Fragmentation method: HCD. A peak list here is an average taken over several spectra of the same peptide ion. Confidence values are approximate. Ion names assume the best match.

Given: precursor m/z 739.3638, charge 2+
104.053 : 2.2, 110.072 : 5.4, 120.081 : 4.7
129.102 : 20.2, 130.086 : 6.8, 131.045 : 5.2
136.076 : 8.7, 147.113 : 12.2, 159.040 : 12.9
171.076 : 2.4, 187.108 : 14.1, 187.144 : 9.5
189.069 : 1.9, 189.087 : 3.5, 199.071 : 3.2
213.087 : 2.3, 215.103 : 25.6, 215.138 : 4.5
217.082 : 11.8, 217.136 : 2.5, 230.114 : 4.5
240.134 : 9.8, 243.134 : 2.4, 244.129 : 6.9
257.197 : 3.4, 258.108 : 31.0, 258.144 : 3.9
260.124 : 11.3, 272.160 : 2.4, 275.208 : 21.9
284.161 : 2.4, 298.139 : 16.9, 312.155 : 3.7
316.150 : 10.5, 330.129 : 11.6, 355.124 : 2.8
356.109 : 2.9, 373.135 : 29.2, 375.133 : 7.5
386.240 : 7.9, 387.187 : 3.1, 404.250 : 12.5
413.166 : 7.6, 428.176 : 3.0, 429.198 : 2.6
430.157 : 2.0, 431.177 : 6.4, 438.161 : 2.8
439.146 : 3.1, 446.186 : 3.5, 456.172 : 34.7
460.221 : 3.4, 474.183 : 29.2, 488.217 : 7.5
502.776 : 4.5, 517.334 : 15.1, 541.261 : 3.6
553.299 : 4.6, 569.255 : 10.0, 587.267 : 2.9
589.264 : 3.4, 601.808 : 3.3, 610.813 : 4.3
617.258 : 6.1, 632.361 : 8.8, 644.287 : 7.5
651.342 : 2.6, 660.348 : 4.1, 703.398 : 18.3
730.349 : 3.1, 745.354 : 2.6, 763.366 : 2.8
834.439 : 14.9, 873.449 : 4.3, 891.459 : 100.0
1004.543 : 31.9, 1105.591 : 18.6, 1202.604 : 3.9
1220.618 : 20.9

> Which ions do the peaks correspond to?
891.459  y8+
456.172  b4-H2O+
1004.543  y9+
258.108  b2+
373.135  b3+
474.183  b4+
215.103  internal VD
275.208  y2+
1220.618  y11+
129.102  y1-H2O+
1105.591  y10+
703.398  y6+
298.139  internal VDT-H2O
517.334  y4+
834.439  y7+
187.108  internal VD-CO
159.040  b1+
404.250  y3+
147.113  y1+
217.082  internal DT
316.150  internal VDT
569.255  b5-H2O+
240.134  internal EK-H2O
187.144  internal TL-CO
632.361  y5+
386.240  y3-H2O+
375.133  internal GMAD
644.287  b6+
130.086  y1-NH3+
131.045  a1+
553.299  y10++
230.114  a2+
215.138  internal TL
502.776  y9++
873.449  y8-H2O+
610.813  y11++
660.348  y12++
1202.604  y11-H2O+
258.144  internal EK
446.186  a4+
189.087  internal DT-CO
257.197  y2-H2O+
601.808  y11-H2O++
199.071  internal DT-H2O
387.187  internal DTLG
587.267  b5+
355.124  b3-H2O+
429.198  internal ADIE
651.342  y12-H2O++
272.160  internal TLG
243.134  internal IE
104.053  Imm-M
189.069  internal GM

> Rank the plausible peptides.
(+43.01)-DVDTLGMADIEKK
Assignment confidence: 99%
Lower-ranked matches: none close

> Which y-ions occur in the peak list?
y1, y2, y3, y4, y5, y6, y7, y8, y9, y10, y11 and y12.

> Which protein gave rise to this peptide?
Dihydrolipoyllysine-residue succinyltransferase component of 2-oxoglutarate dehydrogenase complex (sucB, P0AFG6), residues 286 to 298.

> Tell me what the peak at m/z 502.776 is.
Peak at m/z 502.776, assigned y9++: the last 9 residues (LGMADIEKK), charge 2+.

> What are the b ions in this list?
b1, b2, b3, b4, b5 and b6.